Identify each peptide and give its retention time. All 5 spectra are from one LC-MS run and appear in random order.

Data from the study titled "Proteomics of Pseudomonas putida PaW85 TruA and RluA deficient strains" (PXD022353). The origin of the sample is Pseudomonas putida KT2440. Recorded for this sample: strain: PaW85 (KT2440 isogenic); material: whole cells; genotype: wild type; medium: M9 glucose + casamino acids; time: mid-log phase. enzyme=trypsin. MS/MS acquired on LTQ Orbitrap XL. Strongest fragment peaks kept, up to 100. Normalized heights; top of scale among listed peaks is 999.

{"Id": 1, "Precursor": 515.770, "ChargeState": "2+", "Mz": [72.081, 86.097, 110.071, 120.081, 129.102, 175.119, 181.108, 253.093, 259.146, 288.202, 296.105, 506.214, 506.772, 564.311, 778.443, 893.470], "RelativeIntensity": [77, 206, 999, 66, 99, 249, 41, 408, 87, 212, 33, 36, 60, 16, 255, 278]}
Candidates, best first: {"HDTLFELR": "confident"}
Annotated peaks: 86.10 = immonium L/I, 110.07 = immonium H, 120.08 = immonium F, 175.12 = y1, 253.09 = b2, 288.20 = y2, 564.31 = y4, 778.44 = y6, 893.47 = y7
Retention time: 117.9 min

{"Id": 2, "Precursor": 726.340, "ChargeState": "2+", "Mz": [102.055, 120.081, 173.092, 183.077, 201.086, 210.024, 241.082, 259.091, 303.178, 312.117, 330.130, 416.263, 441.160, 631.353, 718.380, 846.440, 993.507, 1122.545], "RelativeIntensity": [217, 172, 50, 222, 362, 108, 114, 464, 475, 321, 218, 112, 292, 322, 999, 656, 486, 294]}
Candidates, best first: {"EAEEFQSSQIRQ": "confident"}
Annotated peaks: 102.06 = a1, 120.08 = immonium F, 173.09 = a2, 183.08 = b2-H2O, 201.09 = b2, 241.08 = internal EE-H2O, 259.09 = internal EE, 303.18 = y2, 312.12 = b3-H2O, 330.13 = b3, 416.26 = y3, 441.16 = b4-H2O, 631.35 = y5, 718.38 = y6, 846.44 = y7, 993.51 = y8, 1122.55 = y9
Retention time: 72.1 min

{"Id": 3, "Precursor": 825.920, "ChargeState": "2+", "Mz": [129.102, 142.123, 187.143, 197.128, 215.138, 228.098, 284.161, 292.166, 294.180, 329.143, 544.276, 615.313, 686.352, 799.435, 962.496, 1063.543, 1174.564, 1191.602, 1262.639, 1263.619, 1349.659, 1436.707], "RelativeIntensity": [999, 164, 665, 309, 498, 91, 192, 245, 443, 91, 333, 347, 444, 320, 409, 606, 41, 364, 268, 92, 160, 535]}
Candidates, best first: {"LTSSAQTYLAASYKF": "confident"}
Annotated peaks: 187.14 = a2, 197.13 = b2-H2O, 215.14 = b2, 284.16 = b3-H2O, 292.17 = internal YK, 294.18 = y2, 544.28 = y4, 615.31 = y5, 686.35 = y6, 799.44 = y7, 962.50 = y8, 1063.54 = y9, 1191.60 = y10, 1262.64 = y11, 1349.66 = y12, 1436.71 = y13
Retention time: 166.6 min

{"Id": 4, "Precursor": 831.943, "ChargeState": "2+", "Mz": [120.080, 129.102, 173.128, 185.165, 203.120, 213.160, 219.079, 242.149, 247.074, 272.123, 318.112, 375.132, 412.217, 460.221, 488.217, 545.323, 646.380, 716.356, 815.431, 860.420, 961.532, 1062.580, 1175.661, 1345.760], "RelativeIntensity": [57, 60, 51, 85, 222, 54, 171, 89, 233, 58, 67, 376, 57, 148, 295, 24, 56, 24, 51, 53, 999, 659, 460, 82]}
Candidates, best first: {"DMAGLLTPFATGELVK": "confident"}
Annotated peaks: 120.08 = immonium F, 129.10 = y1-H2O, 185.17 = internal LV-CO, 213.16 = internal LV, 219.08 = a2, 242.15 = internal AGL, 247.07 = b2, 318.11 = b3, 375.13 = b4, 460.22 = a5, 488.22 = b5, 545.32 = y5, 646.38 = y6, 961.53 = y9, 1062.58 = y10, 1175.66 = y11, 1345.76 = y13
Retention time: 229.4 min

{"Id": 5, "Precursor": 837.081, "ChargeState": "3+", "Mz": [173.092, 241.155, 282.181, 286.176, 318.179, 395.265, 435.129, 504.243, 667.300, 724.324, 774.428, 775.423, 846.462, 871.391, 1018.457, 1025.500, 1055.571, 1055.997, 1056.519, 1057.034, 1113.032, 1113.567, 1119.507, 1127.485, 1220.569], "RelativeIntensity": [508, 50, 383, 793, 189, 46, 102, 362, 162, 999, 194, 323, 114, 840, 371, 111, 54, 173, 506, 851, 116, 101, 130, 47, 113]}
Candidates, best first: {"TAILGIDGKGEYATTFFGYGENGK": "confident"}
Annotated peaks: 173.09 = b2, 286.18 = b3, 318.18 = y3, 504.24 = y5, 667.30 = y6, 724.32 = y7, 871.39 = y8, 1018.46 = y9, 1055.57 = b11, 1056.00 = y20++, 1119.51 = y10, 1220.57 = y11
Retention time: 186.4 min